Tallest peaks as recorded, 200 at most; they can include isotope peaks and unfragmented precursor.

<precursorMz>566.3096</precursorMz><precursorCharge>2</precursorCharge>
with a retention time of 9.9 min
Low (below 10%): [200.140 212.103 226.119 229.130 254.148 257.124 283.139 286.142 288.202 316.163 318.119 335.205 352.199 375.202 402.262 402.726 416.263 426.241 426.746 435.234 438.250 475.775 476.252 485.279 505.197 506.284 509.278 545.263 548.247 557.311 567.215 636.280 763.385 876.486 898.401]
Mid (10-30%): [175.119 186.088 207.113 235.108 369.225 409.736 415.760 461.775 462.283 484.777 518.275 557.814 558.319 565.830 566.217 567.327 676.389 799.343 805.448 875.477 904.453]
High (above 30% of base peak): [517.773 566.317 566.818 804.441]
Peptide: GGAAAGAGLHPPR
Reliability: fairly confident
PTMs: none; Formula: C48H78N18O14; Matched intensity: 24%; Bond coverage: 8 of 12; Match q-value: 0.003; Order not shown by the fragments: G6-A7, G8-L9
Matched peaks:
175.119 y1+
186.088 b3+
229.130 a4+
257.124 b4+
352.199 y3-NH3+
369.225 y3+
402.726 y8++
438.250 y9++
506.284 y4+
509.278 y11++
676.389 y6+
763.385 b10+
804.441 y8+
805.448 y8+ M+1
875.477 y9+
876.486 y9+ M+1

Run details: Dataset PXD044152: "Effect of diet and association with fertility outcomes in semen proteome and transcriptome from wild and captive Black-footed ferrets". Biological source: Mustela nigripes. Sample details: material: semen (pooled by diet group); method: C18 nanoLC 60 min, Orbitrap Exploris 480, data-dependent acquisition. The proteins had been digested by trypsin.